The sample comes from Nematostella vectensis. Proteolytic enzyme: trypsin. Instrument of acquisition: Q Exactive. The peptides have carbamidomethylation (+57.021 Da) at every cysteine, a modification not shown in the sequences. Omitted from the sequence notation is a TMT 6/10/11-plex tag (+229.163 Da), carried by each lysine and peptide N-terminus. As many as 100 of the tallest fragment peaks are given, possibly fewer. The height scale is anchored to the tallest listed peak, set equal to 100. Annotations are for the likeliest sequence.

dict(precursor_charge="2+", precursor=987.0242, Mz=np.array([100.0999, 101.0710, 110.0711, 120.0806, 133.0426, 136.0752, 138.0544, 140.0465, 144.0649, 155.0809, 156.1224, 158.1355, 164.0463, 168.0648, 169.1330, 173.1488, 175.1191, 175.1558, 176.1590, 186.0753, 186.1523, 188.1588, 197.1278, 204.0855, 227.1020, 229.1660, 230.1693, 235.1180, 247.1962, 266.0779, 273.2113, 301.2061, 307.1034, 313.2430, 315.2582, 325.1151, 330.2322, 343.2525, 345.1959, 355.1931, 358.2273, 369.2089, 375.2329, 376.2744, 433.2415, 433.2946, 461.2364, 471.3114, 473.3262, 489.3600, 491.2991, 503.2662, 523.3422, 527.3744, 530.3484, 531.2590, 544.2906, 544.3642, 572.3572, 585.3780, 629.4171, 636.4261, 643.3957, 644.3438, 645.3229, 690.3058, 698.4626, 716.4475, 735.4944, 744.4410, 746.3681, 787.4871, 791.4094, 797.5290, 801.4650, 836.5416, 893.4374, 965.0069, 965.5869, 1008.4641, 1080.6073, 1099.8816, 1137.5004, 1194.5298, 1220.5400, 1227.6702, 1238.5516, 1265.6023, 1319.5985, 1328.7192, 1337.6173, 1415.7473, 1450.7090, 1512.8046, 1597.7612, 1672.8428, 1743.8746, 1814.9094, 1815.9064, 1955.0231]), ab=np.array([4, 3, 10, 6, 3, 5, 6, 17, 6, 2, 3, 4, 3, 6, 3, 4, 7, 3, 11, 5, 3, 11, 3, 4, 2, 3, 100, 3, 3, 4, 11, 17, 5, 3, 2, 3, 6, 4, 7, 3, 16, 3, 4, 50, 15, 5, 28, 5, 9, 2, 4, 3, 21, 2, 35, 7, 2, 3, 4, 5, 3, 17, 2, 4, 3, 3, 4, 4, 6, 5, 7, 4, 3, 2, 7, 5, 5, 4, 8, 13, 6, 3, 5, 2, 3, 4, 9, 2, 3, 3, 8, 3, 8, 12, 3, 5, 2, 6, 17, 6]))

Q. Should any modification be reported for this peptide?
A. The answer is no.

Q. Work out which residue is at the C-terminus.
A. K = lysine.

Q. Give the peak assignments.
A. 376.2744 y1 +K, 523.3422 y2 +F, 636.4261 y3 +L, 735.4944 y4 +V, 836.5416 y5 +T, 965.5869 y6 +E, 1080.6073 y7 +D, 1227.6702 y8 +F, 1328.7192 y9 +T, 1415.7473 y10 +S, 1512.8046 y11 +P, 1672.8428 y12 +C, 301.2061 b1 +A, 461.2364 b2 +C, 645.3229 b4 +PS, 746.3681 b5 +T, 893.4374 b6 +F, 1008.4641 b7 +D, 1137.5004 b8 +E, 1238.5516 b9 +T, 1337.6173 b10 +V, 1450.7090 b11 +L, 1597.7612 b12 +F, 1220.5400 b9-H2O, 1319.5985 b10-H2O, 273.2113 a1, 433.2415 a2, 120.0806 Imm-F, 133.0426 Imm-C(cam), 230.1693 tag ion

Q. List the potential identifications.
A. ACPSTFDETVLFK
Est. probability: 99%